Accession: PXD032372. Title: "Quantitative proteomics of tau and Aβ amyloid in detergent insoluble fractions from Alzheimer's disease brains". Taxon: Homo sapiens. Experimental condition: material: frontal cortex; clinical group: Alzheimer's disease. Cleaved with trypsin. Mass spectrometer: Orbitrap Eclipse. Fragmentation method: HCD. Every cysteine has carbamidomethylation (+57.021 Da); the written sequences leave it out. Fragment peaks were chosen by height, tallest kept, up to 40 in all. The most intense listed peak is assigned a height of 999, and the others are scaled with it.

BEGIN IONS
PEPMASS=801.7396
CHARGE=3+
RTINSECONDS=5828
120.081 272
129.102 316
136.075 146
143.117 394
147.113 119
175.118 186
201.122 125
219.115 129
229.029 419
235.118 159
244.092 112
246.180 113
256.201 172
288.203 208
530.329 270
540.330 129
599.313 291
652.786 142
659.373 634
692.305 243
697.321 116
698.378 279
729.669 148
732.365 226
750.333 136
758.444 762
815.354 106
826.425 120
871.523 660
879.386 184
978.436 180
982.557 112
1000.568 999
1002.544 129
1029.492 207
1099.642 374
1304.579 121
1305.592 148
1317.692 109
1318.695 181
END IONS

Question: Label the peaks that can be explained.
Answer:
ion	m/z
y1 +R	175.118
y2 +I	288.203
y4 +LE	530.329
y5 +E	659.373
y6 +V	758.444
y7 +L	871.523
y8 +E	1000.568
y9 +V	1099.642
b6	599.313
b7 +V	698.378
b12	1304.579
b12++	652.786
y8-H2O	982.557
QD internal	244.092
b12 isotope	1305.592

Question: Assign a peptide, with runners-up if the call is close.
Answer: VNKADAVQDSEM(+15.99)VELVELEIR (99%)

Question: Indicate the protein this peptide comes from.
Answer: Elongation factor Tu, mitochondrial (TUFM, P49411), residues 183 to 203.